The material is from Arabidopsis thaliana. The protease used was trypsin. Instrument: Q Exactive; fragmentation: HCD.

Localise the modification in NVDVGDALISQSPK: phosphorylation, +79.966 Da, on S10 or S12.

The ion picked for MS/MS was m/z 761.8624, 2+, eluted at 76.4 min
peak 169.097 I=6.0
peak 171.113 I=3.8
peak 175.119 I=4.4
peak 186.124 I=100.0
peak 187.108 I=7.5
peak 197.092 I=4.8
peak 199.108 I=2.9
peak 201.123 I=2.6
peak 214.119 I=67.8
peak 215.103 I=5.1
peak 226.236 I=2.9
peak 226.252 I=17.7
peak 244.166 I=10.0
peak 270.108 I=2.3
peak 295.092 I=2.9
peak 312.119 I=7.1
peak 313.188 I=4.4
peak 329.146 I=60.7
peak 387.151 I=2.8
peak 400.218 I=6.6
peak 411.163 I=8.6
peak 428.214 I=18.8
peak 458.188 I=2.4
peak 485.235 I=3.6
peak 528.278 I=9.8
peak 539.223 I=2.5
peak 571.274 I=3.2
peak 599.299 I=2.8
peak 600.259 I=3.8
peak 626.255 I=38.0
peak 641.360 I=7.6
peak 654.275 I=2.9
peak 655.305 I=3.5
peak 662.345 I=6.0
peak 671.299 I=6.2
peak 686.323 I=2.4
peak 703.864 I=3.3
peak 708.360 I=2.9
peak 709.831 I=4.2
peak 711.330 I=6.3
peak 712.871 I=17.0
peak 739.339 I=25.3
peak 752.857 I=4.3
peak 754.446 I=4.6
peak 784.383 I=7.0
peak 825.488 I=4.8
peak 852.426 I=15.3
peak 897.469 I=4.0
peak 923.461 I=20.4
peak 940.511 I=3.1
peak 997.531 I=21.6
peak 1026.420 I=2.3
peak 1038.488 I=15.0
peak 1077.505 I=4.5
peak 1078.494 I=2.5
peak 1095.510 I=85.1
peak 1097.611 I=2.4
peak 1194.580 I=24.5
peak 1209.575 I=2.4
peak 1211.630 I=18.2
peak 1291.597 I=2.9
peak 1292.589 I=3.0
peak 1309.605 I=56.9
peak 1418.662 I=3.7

Take y3 at 411.163 and y4 at 539.223: this evidence fits S12 and not S10. The position is S12, as in NVDVGDALISQS[Phospho]PK.

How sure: 0.99
Fragment matches:
| m/z | ion |
|---|---|
| 244.17 | y2 |
| 411.16 | y3 |
| 539.22 | y4 |
| 626.26 | y5 |
| 739.34 | y6 |
| 852.43 | y7 |
| 923.46 | y8 |
| 1038.49 | y9 |
| 1095.51 | y10 |
| 1194.58 | y11 |
| 1309.61 | y12 |
| 655.31 | y12++ |
| 214.12 | b2 |
| 329.15 | b3 |
| 428.21 | b4 |
| 485.24 | b5 |
| 600.26 | b6 |
| 671.30 | b7 |
| 784.38 | b8 |
| 897.47 | b9 |
| 313.19 | y3-H3PO4 |
| 528.28 | y5-H3PO4 |
| 641.36 | y6-H3PO4 |
| 754.45 | y7-H3PO4 |
| 825.49 | y8-H3PO4 |
| 940.51 | y9-H3PO4 |
| 997.53 | y10-H3PO4 |
| 1077.51 | y10-H2O |
| 1211.63 | y12-H3PO4 |
| 1291.60 | y12-H2O |
| 1292.59 | y12-NH3 |
| 197.09 | b2-NH3 |
| 312.12 | b3-NH3 |
| 654.28 | b7-NH3 |
| 186.12 | a2 |
| 400.22 | a4 |
| 712.87 | prec-H3PO4++ |
| 752.86 | prec-H2O++ |
| 187.11 | internal VD-CO |
| 201.12 | internal IS |
| 215.10 | internal VD |
| 387.15 | internal DVGD |